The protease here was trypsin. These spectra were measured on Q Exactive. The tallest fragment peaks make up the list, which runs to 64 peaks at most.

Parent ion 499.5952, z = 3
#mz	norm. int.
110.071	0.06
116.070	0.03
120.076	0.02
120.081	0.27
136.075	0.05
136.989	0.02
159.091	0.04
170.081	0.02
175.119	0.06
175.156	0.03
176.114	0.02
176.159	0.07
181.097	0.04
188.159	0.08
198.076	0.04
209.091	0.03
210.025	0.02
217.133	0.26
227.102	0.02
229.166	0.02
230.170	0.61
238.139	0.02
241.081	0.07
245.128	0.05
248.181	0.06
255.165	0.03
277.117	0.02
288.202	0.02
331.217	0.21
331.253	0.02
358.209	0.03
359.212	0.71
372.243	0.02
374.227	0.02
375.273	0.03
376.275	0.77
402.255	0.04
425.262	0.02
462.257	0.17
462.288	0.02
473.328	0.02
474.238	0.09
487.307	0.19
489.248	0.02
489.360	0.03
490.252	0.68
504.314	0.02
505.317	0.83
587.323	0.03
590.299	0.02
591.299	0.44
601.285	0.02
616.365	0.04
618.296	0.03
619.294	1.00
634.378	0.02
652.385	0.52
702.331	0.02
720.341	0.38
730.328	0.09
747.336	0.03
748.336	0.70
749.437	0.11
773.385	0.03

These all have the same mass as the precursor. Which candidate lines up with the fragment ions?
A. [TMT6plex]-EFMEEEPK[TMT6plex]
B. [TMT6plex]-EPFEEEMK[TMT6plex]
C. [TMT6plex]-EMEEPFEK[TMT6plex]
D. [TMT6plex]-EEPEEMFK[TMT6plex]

Candidate C: [TMT6plex]-EMEEPFEK[TMT6plex]. The matched b and y ions number 3 for A, 2 for B, 8 for C and 2 for D.

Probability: 99%
Fragment annotation: 120.081: immonium F | 209.091: int. EP-H2O | 217.133: int. PF-CO | 227.102: int. EP | 230.170: intact tag | 245.128: int. PF | 277.117: int. FE | 331.217: a1 | 359.212: b1 | 376.275: y1 | 462.257: a2 | 487.307: y2-H2O | 490.252: b2 | 505.317: y2 | 591.299: a3 | 601.285: b3-H2O | 619.294: b3 | 634.378: y3-H2O | 652.385: y3 | 720.341: a4 | 730.328: b4-H2O | 748.336: b4 | 749.437: y4